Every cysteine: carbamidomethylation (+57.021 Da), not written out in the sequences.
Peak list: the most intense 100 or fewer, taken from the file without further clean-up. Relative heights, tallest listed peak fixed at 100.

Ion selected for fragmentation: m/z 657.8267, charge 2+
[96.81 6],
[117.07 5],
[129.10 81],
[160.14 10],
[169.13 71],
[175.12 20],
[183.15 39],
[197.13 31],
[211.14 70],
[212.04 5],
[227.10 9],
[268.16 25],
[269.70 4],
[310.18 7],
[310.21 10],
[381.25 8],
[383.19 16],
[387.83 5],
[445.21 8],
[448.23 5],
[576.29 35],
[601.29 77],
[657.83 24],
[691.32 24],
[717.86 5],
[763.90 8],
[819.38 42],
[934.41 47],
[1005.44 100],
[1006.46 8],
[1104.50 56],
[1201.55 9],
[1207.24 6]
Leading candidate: LPVADQDQCIR
Match confidence: almost certain
Calculated mass: 1313.6398 Da | Precursor error: -0.7 ppm | Matched intensity: 81% | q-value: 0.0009 | Precursor neutral mass: 1313.639 Da | Termini: one end was not made by the enzyme | Order taken from the database: C9-I10
Assigned peaks: 169.13 = int. PV-CO, 175.12 = y1, 183.15 = a2, 197.13 = int. PV, 211.14 = b2, 268.16 = int. PVA, 310.21 = b3, 381.25 = b4, 383.19 = int. PVAD, 448.23 = y3, 576.29 = y4, 601.29 = y10 2+, 657.83 = precursor 2+, 691.32 = y5, 819.38 = y6, 934.41 = y7, 1005.44 = y8, 1104.50 = y9, 1201.55 = y10

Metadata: Origin (species): Homo sapiens. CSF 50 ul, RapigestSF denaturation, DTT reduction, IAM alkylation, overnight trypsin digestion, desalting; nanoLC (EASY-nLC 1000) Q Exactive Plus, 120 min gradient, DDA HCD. Sample details: material: cerebrospinal fluid. Protease: trypsin. Processing: isotope clusters collapsed and converted to charge 1; other peaks left as measured.